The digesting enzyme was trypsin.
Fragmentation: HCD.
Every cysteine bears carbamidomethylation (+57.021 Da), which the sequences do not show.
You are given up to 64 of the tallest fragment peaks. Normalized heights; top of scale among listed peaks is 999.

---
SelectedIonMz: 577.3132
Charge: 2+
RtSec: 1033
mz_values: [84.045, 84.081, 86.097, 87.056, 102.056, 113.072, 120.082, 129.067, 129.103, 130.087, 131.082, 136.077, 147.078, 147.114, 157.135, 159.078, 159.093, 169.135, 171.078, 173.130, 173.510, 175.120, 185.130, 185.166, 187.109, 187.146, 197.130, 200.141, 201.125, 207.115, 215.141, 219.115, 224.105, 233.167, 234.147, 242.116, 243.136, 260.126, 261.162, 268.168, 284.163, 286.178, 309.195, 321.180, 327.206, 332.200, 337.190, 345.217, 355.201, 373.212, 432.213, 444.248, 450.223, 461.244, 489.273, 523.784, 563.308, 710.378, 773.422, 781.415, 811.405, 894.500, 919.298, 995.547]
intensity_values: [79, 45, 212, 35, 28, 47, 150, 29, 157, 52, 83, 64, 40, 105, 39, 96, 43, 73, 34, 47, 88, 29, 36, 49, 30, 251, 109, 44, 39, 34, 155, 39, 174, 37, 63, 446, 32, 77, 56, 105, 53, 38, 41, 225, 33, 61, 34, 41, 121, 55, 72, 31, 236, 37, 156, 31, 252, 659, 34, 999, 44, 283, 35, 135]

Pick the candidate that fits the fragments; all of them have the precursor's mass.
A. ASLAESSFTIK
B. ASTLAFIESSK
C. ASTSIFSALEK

ASTLAFIESSK, choice B. Looking at matched b and y ions, we get 4 for A, 13 for B and 5 for C.

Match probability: 0.99
Fragment ions: 781.415: y7, 710.378: y6, 242.116: b3-H2O, 894.500: y8, 563.308: y5, 187.146: internal TL-CO, 450.223: y4, 321.180: y3, 86.097: immonium L/I, 129.103: y1-H2O, 489.273: y9-H2O^2, 215.141: internal TL, 120.082: immonium F, 995.547: y9, 355.201: b4-H2O, 197.130: internal TL-H2O, 147.114: y1, 268.168: internal TLA-H2O, 159.078: b2, 131.082: a2, 84.045: immonium E-H2O, 260.126: b3, 432.213: y4-H2O, 234.147: y2, 332.200: internal LAF, 261.162: internal FI, 373.212: b4, 130.087: y1-NH3, 84.081: immonium K-NH3, 345.217: a4, 219.115: internal AF, 157.135: internal LA-CO, 286.178: internal TLA, 461.244: internal AFIE, 233.167: internal FI-CO, 185.130: internal LA, 243.136: internal IE, 444.248: b5, 102.056: immonium E